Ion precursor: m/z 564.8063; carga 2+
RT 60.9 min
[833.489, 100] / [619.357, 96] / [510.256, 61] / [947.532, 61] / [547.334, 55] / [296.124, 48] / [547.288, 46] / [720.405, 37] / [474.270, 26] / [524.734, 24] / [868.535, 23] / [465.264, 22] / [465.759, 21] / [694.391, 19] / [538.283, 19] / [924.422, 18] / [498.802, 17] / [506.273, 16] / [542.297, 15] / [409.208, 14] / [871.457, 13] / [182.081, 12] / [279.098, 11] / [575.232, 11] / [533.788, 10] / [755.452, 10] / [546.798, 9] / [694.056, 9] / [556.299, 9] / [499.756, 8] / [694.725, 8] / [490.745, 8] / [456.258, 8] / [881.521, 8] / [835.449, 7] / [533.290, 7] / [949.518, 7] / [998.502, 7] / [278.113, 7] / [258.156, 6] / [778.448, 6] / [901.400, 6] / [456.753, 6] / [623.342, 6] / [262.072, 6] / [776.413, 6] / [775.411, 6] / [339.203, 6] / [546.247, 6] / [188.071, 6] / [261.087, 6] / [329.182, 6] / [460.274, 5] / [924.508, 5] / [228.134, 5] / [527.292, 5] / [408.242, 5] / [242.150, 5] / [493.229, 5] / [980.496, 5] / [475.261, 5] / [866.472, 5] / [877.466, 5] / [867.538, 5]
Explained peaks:
| m/z | ion |
|---|---|
| 182.081 | y1 |
| 296.124 | y2 |
| 409.208 | y3 |
| 510.256 | y4 |
| 623.342 | y5 |
| 871.457 | y7 |
| 258.156 | b2 |
| 506.273 | b4 |
| 619.357 | b5 |
| 720.405 | b6 |
| 833.489 | b7 |
| 947.532 | b8 |
| 474.270 | b8++ |
| 278.113 | y2-H2O |
| 279.098 | y2-NH3 |
| 493.229 | y4-NH3 |
| 408.242 | b7-H2O++ |
| 465.264 | b8-H2O++ |
| 465.759 | b8-NH3++ |
| 556.299 | parent-NH3++ |
| 228.134 | int LN |
| 329.182 | int TLN |
Match: TRFTITLNY
P(correct): 0.99
Next best: none
Mods: none
Chemical formula: C52H81N13O15
Cleavages seen: 6 of 8
Organism: Homo sapiens

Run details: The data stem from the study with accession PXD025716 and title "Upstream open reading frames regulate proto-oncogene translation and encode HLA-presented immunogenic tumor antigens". The sample under study is from Homo sapiens. Immunopeptidome study searching for HLA class I ligands derived from upstream open reading frames (uORFs) in malignant and benign tissues to find tumor-associated antigens. This deposit holds only benign CD34-enriched hematopoietic progenitor cells from five donors, each measured in 3 to 5 technical replicate injections. Sample conditions: material: CD34-enriched hematopoietic progenitor cells from mobilized blood; clinical group: benign (no hematological malignancy); extract: HLA class I peptides (W6/32 immunoaffinity); method: nano-LC-MS/MS, Orbitrap Fusion Lumos, CID, positive. There was no protease digestion in this experiment. Fragmentation mode: CID.